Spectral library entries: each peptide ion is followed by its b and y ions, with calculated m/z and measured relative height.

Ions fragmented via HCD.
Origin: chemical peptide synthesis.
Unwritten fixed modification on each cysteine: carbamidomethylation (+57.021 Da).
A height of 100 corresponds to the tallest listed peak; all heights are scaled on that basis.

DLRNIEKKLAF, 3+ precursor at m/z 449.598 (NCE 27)
166.09	100	y1
193.11	1	b3++
229.12	5	b2
237.12	16	y2
250.13	3	b4++
303.70	11	y5++
306.68	3	b5++
350.21	1	y3
368.22	4	y6++
371.20	3	b6++
424.77	5	y7++
435.25	2	b7++
478.30	12	y4
481.79	3	y8++
499.26	37	b4
555.84	25	b9++
559.84	13	y9++
591.35	74	b10++
606.40	27	y5
612.35	20	b5
616.38	2	y10++
735.44	11	y6
741.39	12	b6
869.48	4	b7
997.58	1	b8

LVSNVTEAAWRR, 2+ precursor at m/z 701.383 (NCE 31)
175.12	100	y1
213.16	65	b2
300.19	12	b3
414.23	24	b4
445.24	12	y7++
494.77	11	y8++
513.30	11	b5
551.79	12	y9++
595.31	85	y10++
644.84	39	y11++
659.37	44	y5
889.46	44	y7
1102.58	9	y9
1189.61	22	y10
1227.65	39	b11

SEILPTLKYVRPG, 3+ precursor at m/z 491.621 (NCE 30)
173.09	3	y2
217.08	37	b2
329.19	2	y3
330.17	6	b3
416.76	3	y7++
428.26	5	y4
467.28	5	y8++
515.81	100	y9++
572.35	31	y10++
591.32	17	y5
628.89	28	y11++
693.41	5	y12++
719.42	11	y6
832.50	6	y7
933.55	5	y8
1030.60	18	y9

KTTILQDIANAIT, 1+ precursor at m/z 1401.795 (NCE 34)
230.15	7	b2
331.20	7	b3
444.28	27	b4
557.37	36	b5
685.42	31	b6
800.45	100	b7
913.54	35	b8
984.57	36	b9
1098.62	20	b10
1169.65	39	b11
1282.74	26	b12

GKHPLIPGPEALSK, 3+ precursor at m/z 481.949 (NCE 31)
147.11	24	y1
186.12	7	b2
234.14	10	y2
267.16	9	b5++
322.68	22	y6++
323.18	14	b3
323.71	7	b6++
347.23	14	y3
372.23	4	b7++
399.72	100	y8++
418.27	12	y4
420.24	6	b4
456.26	2	y9++
533.32	37	b5
547.31	7	y5
549.31	2	b11++
644.36	30	y6
646.40	28	b6
701.38	38	y7
798.44	68	y8
800.48	8	b8